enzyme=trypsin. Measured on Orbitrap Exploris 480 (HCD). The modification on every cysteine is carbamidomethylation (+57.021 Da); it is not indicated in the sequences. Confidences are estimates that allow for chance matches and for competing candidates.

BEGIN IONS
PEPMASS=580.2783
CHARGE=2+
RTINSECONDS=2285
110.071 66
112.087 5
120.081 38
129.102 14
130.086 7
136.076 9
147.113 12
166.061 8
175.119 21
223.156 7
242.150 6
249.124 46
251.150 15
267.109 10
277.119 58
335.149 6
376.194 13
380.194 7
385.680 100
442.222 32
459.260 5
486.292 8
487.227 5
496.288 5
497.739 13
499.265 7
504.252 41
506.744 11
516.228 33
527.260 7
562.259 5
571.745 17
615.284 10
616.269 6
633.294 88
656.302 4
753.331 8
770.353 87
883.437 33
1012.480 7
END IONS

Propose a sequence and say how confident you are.
FEIHEQSNR - near certain, 99%

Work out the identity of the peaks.
385.680: y6²⁺
633.294: y5
770.353: y6
110.071: Imm-H
277.119: b2
249.124: a2
504.252: y4
120.081: Imm-F
883.437: y7
442.222: y7²⁺
175.119: y1
251.150: IH internal
497.739: y8-H2O²⁺
376.194: y3
506.744: y8²⁺
267.109: HE internal
615.284: y5-H2O
753.331: y6-NH3
527.260: b4
499.265: a4
1012.480: y8
380.194: EIH internal
223.156: IH-CO internal
616.269: y5-NH3
487.227: y4-NH3
112.087: Imm-R-NH3
656.302: b5

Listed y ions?
y1, y3, y4, y5, y6, y7 and y8.

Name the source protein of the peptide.
Flagellar biosynthesis protein FlaG (GQ588_11680, A0A857DIU3), residues 75 to 83.

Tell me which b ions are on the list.
b2, b4 and b5.

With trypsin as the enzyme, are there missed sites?
Missed cleavages: none.